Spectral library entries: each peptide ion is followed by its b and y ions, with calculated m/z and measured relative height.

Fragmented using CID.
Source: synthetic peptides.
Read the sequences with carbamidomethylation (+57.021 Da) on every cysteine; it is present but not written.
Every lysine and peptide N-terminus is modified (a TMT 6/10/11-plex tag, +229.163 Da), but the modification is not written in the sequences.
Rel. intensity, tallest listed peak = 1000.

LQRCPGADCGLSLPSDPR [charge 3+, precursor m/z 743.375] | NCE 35
272.172 = 230 <y2>
564.295 = 60 <b8^2>
721.341 = 60 <y14^2>
729.363 = 10 <b11^2>
772.879 = 20 <b12^2>
829.421 = 80 <b13^2>
978.977 = 1000 <b16^2>
1101.536 = 10 <y10>
1127.583 = 30 <b8>

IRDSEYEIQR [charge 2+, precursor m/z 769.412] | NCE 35
303.178 = 44 <y2>
343.254 = 77 <b1>
354.687 = 11 <y5^2>
416.262 = 539 <y3>
419.209 = 11 <y6^2>
462.725 = 11 <y7^2>
497.264 = 44 <b6^2>
499.355 = 209 <b2>
520.238 = 22 <y8^2>
545.304 = 44 <y4>
561.785 = 165 <b7^2>
598.289 = 176 <y9^2>
614.382 = 604 <b3>
618.327 = 88 <b8^2>
682.356 = 417 <b9^2>
701.414 = 88 <b4>
708.367 = 725 <y5>
830.457 = 472 <b5>
837.410 = 66 <y6>
924.442 = 1000 <y7>
993.520 = 88 <b6>
1039.469 = 450 <y8>
1122.563 = 714 <b7>
1195.570 = 22 <y9>
1235.647 = 198 <b8>
1363.706 = 472 <b9>

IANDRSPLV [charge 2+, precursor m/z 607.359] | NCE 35
231.170 = 50 <y2>
328.223 = 90 <y3>
343.254 = 270 <b1>
343.695 = 50 <y6^2>
400.235 = 570 <b5^2>
414.291 = 140 <b2>
415.255 = 80 <y4>
436.235 = 90 <y8^2>
443.751 = 460 <b6^2>
492.277 = 90 <b7^2>
528.334 = 100 <b3>
548.819 = 1000 <b8^2>
571.356 = 860 <y5>
643.361 = 970 <b4>
686.383 = 40 <y6>
799.462 = 80 <b5>
800.426 = 150 <y7>
871.463 = 540 <y8>
886.494 = 40 <b6>

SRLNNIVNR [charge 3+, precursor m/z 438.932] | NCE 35
175.119 = 170 <y1>
194.619 = 10 <y3^2>
237.155 = 80 <b2^2>
289.162 = 190 <y2>
293.697 = 10 <b3^2>
308.182 = 10 <y5^2>
317.202 = 20 <b1>
350.719 = 70 <b4^2>
388.230 = 470 <y3>
407.740 = 410 <b5^2>
421.746 = 40 <y7^2>
464.282 = 350 <b6^2>
473.303 = 20 <b2>
499.796 = 100 <y8^2>
501.314 = 180 <y4>
513.817 = 530 <b7^2>
570.838 = 1000 <b8^2>
586.387 = 20 <b3>
615.357 = 100 <y5>
729.400 = 30 <y6>
814.473 = 10 <b5>
842.484 = 30 <y7>
927.557 = 20 <b6>

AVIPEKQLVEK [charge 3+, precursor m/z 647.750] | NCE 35
301.207 = 160 <b1>
376.276 = 160 <y1>
400.276 = 270 <b2>
505.318 = 200 <y2>
513.360 = 410 <b3>
548.860 = 150 <b6^2>
601.897 = 450 <y6^2>
604.387 = 200 <y3>
612.889 = 320 <b7^2>
666.419 = 30 <y7^2>
669.431 = 280 <b8^2>
714.945 = 1000 <y8^2>
717.471 = 130 <y4>
718.966 = 170 <b9^2>
739.455 = 150 <b5>
771.487 = 420 <y9^2>
783.487 = 260 <b10^2>
821.021 = 280 <y10^2>
845.529 = 40 <y5>
1428.883 = 10 <y8>

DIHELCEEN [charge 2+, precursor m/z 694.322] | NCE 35
262.103 = 20 <y2>
345.197 = 80 <b1>
362.695 = 60 <b4^2>
391.146 = 20 <y3>
419.237 = 190 <b5^2>
458.281 = 70 <b2>
465.685 = 10 <y7^2>
499.252 = 230 <b6^2>
522.227 = 10 <y8^2>
551.177 = 120 <y4>
563.774 = 520 <b7^2>
595.340 = 210 <b3>
628.295 = 1000 <b8^2>
664.261 = 170 <y5>
724.383 = 220 <b4>
793.303 = 40 <y6>
837.467 = 360 <b5>
930.362 = 20 <y7>
997.497 = 130 <b6>
1043.446 = 40 <y8>
1126.540 = 70 <b7>
1255.583 = 10 <b8>